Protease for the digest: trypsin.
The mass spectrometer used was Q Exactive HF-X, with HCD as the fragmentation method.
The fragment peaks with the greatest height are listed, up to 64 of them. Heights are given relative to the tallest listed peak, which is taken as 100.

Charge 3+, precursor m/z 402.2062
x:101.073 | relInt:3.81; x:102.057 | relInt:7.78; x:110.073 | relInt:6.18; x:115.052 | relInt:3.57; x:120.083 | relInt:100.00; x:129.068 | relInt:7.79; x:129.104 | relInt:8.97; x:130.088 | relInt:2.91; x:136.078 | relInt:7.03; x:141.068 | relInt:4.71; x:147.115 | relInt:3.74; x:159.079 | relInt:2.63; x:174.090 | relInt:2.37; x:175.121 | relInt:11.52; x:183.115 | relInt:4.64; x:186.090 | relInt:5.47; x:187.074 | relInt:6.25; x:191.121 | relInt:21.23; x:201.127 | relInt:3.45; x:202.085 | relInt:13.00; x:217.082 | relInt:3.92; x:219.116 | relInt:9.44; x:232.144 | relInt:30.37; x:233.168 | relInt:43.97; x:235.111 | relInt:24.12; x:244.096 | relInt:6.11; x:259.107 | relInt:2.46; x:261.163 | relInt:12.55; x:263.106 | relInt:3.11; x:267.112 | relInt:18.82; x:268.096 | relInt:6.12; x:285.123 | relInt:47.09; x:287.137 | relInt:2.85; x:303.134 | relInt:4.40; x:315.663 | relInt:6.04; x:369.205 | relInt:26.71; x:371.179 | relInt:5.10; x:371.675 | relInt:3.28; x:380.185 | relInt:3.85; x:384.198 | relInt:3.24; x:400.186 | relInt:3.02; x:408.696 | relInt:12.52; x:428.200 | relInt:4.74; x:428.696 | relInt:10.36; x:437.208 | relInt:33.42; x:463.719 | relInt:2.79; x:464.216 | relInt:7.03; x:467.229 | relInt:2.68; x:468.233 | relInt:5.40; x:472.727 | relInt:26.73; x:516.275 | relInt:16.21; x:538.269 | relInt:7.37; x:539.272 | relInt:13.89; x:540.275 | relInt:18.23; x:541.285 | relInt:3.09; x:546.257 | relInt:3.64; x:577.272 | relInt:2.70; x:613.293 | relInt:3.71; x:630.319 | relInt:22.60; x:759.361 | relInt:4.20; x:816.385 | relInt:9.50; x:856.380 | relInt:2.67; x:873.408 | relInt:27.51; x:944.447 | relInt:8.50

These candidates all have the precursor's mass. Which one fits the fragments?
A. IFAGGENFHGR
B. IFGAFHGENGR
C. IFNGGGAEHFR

The answer is A. The b and y ions that match come to 16 for A, 8 for B and 5 for C.

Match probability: 99%
Peak annotations: 101.073 = internal AG-CO, 102.057 = E immonium, 110.073 = H immonium, 115.052 = internal GG, 120.083 = F immonium, 129.068 = internal AG, 159.079 = internal GE-CO, 175.121 = y1, 186.090 = internal AGG, 187.074 = internal GE, 191.121 = internal FA-CO, 219.116 = internal FA, 232.144 = y2, 233.168 = a2, 244.096 = internal EN, 261.163 = b2, 315.663 = y5++, 369.205 = y3, 371.179 = y6-H2O++, 371.675 = y6-NH3++, 380.185 = y6++, 400.186 = y7-NH3++, 408.696 = y7++, 428.200 = y8-H2O++, 428.696 = y8-NH3++, 437.208 = y8++, 463.719 = y9-H2O++, 464.216 = y9-NH3++, 472.727 = y9++, 516.275 = y4, 546.257 = y10++, 613.293 = y5-NH3, 630.319 = y5, 759.361 = y6, 816.385 = y7, 856.380 = y8-NH3, 873.408 = y8, 944.447 = y9